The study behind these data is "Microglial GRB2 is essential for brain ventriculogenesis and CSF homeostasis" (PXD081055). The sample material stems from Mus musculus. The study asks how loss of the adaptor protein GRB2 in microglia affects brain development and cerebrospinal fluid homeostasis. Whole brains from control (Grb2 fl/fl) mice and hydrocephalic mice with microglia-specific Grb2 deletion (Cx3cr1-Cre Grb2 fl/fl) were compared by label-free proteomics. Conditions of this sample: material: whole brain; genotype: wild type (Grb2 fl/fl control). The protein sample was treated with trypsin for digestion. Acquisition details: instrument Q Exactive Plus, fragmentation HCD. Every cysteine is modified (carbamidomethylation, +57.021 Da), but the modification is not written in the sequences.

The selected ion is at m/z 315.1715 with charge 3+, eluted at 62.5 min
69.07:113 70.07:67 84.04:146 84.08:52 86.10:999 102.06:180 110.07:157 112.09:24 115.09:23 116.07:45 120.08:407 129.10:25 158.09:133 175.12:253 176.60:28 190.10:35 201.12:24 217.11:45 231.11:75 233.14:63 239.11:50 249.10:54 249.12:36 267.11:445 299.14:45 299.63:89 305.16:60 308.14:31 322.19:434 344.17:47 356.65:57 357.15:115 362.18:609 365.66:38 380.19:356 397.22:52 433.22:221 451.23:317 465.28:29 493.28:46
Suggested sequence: HELIEFR, probability 99%
Calculated mass: 942.4923 Da
Intensity explained: 82%
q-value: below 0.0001
Precursor neutral mass: 942.493 Da
Marked peaks: 175.12 (y1), 322.19 (y2), 451.23 (y3), 267.11 (b2), 380.19 (b3), 493.28 (b4), 158.09 (y1-NH3), 305.16 (y2-NH3), 433.22 (y3-H2O), 217.11 (y3-H2O^2), 249.10 (b2-H2O), 362.18 (b3-H2O), 239.11 (a2), 465.28 (a4), 84.04 (immonium E-H2O), 86.10 (immonium L/I), 102.06 (immonium E), 110.07 (immonium H), 112.09 (immonium R-NH3), 120.08 (immonium F)